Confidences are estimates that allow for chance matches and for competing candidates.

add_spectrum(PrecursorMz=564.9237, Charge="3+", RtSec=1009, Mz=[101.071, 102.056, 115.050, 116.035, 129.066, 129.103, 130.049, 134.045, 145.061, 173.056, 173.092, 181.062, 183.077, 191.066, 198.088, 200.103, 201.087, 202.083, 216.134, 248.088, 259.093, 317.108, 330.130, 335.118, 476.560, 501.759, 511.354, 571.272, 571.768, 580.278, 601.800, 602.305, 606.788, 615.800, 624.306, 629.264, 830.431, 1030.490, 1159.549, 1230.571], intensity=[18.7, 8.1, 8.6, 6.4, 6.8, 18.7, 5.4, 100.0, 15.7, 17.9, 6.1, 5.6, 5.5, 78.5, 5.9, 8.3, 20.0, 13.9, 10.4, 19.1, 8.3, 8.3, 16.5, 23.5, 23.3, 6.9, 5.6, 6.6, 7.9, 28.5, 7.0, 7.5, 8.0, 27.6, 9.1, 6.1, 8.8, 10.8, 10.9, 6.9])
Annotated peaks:
101.07,imm(Q)
102.06,imm(E)
115.05,int(GG)
116.04,y1-H2O
134.05,y1
145.06,int(SG)
173.06,y2-H2O
173.09,b3^2
183.08,int(AE-H2O)
191.07,y2
200.10,int(AQ)
201.09,int(AE)
202.08,int(SGG)
216.13,b2
248.09,y3
259.09,int(EE)
317.11,y4-H2O
330.13,int(AEE)
335.12,y4
571.27,b10-H2O^2
571.77,b10-NH3^2
580.28,b10^2
606.79,b11-H2O^2
615.80,b11^2
830.43,b7
1159.55,b10
1230.57,b11
Rank 1: SKEKEEVAEEAQSGGD
Chance of being right: 99%
Mods: none | Molecular formula: C67H109N19O32 | Calculated monoisotopic mass: 1691.7486 Da | Precursor error: +0.4 ppm | Intensity explained: 81% | Organism: Homo sapiens | Measured neutral mass: 1691.749 Da | Order not fixed by the main ion series: S1-K2, K4-V7, A8-E10

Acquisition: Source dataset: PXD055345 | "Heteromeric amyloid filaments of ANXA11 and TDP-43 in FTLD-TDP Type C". Sample from Homo sapiens. The sample: material: prefrontal cortex, sarkosyl-insoluble filament extract; clinical group: FTLD-TDP type C; extract: sarkosyl-insoluble, chymotrypsin digest; fraction: 5. Proteins were cut into peptides with chymotrypsin. Peptides were fragmented with HCD and the spectra were recorded on Q Exactive Plus.